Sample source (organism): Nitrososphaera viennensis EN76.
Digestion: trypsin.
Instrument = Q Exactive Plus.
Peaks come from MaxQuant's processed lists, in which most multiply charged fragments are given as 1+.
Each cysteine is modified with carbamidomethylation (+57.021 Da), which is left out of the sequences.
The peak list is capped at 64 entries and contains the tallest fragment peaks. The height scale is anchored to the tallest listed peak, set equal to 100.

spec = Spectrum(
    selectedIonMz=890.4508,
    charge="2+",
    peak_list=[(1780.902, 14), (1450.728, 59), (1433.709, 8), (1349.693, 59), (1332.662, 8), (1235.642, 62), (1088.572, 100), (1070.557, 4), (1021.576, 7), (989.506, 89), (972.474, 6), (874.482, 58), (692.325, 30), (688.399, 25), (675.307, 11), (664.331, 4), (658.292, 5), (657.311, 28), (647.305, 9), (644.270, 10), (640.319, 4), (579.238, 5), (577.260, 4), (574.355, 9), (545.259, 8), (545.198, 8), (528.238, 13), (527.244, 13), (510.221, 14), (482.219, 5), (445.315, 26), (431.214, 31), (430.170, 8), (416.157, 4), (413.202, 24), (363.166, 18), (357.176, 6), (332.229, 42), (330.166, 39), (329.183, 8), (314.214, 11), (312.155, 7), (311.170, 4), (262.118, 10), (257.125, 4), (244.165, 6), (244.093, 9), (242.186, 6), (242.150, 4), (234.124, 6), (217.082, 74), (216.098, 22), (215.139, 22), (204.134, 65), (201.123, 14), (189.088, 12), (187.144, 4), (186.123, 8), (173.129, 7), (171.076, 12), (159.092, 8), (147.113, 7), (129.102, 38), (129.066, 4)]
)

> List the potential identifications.
TDITNFVDWNELKGK
Estimated probability: 0.99
Could also be: none

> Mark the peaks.
y9	1088.57
y8	989.51
b2	217.08
y2	204.13
y10	1235.64
y12	1450.73
y11	1349.69
y7	874.48
y3	332.23
b3	330.17
y1-H2O	129.10
b4	431.21
b6	692.33
y4	445.32
y6	688.40
b4-H2O	413.20
int(TN)	216.10
int(IT)	215.14
int(TNF)	363.17
b5-H2O	527.24
a2	189.09
int(NF)	262.12
int(NE)	244.09
y5	574.36
b5	545.26
int(WNE)	430.17
int(DWNE)	545.20
y11-NH3	1332.66
immonium W	159.09
y12-NH3	1433.71
int(ITN)	329.18
y2-H2O	186.12
y1	147.11
b3-H2O	312.16
int(NF-CO)	234.12
y8-NH3	972.47
int(LK)	242.19
int(NEL)	357.18
a6	664.33
y9-H2O	1070.56
int(IT-CO)	187.14
int(DWN)	416.16
int(ITN-H2O)	311.17

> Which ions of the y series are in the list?
y1, y2, y3, y4, y5, y6, y7, y8, y9, y10, y11 and y12.